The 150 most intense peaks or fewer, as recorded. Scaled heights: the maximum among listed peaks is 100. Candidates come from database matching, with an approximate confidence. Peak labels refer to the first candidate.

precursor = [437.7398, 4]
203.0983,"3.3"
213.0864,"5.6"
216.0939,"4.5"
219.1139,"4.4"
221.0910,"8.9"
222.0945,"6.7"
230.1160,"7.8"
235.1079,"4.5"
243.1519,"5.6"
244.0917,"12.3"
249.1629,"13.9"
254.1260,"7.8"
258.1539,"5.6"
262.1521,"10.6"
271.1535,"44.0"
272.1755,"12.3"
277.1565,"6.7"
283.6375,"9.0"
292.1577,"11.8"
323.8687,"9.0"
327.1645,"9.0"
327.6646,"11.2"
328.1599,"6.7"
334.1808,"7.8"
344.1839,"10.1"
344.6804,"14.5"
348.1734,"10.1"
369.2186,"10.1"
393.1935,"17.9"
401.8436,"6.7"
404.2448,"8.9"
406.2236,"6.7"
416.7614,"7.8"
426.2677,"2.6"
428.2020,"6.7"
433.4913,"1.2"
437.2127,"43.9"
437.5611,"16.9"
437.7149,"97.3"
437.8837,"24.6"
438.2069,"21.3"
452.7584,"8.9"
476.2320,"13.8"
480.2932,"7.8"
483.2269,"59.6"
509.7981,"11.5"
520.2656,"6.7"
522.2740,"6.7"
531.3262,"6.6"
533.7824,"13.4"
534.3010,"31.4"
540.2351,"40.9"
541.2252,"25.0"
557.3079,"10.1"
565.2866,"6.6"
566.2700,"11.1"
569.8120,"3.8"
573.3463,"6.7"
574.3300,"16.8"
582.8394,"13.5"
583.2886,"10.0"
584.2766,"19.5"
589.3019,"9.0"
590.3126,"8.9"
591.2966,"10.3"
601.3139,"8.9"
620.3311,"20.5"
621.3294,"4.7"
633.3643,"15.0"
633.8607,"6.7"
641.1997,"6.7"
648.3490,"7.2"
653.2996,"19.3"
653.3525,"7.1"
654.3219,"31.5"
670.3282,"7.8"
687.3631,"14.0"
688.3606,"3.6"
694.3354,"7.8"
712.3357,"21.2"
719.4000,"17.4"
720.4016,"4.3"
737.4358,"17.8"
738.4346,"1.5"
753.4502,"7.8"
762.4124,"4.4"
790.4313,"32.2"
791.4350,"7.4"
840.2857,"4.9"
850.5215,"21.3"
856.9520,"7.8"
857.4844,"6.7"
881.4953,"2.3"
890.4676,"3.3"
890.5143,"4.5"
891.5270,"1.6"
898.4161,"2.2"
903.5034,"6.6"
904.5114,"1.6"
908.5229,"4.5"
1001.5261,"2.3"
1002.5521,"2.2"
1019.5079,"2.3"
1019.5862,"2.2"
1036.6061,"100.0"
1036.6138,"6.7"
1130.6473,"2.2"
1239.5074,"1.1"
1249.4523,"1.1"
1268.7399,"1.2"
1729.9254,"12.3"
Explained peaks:
a_2 243.1519
b_2-NH3 254.1260
b_2 271.1535
b_5-H2O++ 283.6375
y_6++ 369.2186
y_7-H2O++ 416.7614
y_4 480.2932
b_4 483.2269
y_8-H2O++ 509.7981
b_5-H2O 566.2700
y_9-NH3++ 574.3300
y_9++ 582.8394
b_5 584.2766
y_10++ 633.3643
y_10++ M+1 633.8607
b_6-H2O 694.3354
b_6 712.3357
y_6 737.4358
y_6 M+1 738.4346
y_7 850.5215
b_7 898.4161
y_8-NH3 1019.5862
y_8 1036.6061
ID: RNPDTQWITRPVHK
ID confidence: high
Modifications: none
Elemental formula: C77H122N26O21
Calculated mass: 1746.9278 Da
Error: +1.3 ppm
Explained intensity: 31%
Bond coverage: 7 of 13
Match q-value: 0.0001
Observed mass: 1746.930 Da
Order not fixed by the main ion series: R1-N2, P3-D4, T9-R10, P11-K14

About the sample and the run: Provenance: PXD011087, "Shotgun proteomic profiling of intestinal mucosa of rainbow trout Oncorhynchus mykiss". Species: Oncorhynchus mykiss. The sample: material: posterior intestinal mucosa; treatment: mock exposure (sterile tryptic soya broth); time: 3 days post exposure; extract: FASP tryptic digest. The digest was prepared with trypsin. What were the spectra measured on? TripleTOF 5600.